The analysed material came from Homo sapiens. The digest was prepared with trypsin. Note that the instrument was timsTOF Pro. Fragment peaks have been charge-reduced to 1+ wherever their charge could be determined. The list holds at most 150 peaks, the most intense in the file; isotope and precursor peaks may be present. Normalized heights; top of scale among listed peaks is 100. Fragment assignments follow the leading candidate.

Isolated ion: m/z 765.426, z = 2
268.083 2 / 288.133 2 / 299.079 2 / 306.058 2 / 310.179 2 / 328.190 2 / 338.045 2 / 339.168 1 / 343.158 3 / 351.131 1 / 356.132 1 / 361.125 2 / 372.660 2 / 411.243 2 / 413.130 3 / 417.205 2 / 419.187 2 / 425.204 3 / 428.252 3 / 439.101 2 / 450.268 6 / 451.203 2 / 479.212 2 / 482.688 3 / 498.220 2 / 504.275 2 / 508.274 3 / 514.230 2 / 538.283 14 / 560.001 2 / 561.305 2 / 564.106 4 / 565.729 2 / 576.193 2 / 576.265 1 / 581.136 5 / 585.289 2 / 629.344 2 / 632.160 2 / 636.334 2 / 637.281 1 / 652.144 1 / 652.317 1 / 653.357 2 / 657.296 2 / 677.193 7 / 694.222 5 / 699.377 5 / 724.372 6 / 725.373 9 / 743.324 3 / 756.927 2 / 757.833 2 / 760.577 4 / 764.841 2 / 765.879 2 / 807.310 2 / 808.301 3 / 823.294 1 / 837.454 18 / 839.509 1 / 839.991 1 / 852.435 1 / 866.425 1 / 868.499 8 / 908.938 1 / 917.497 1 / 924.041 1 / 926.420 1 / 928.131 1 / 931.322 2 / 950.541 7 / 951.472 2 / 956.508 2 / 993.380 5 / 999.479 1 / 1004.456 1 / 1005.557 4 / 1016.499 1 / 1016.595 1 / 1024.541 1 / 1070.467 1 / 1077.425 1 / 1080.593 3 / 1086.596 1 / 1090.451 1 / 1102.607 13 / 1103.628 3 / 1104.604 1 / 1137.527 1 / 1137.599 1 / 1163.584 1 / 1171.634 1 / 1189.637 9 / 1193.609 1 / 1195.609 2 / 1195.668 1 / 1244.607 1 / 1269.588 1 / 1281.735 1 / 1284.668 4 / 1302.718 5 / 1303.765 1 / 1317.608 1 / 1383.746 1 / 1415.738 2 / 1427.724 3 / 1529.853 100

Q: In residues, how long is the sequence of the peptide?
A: The peptide is 14 residues long.

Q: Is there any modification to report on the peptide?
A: No, none.

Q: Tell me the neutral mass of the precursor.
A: Neutral mass = 2 × (m/z − 1.00728) = 1528.837 Da.

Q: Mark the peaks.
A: 450.268 is y4 | 868.499 is y8 | 1005.557 is y9 +H | 1102.607 is y10 +P | 1189.637 is y11 +S | 1302.718 is y12 +L | 428.252 is b4 | 1080.593 is b10 | 1137.599 is b11 +G | 1284.668 is b12 +F | 1383.746 is b13 +V | 1171.634 is y11-H2O | 508.274 is b5-NH3 | 756.927 is precursor-NH3²⁺ | 1529.853 is precursor

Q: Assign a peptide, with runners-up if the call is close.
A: {"LNLSPHGTFLGFVK": "high"}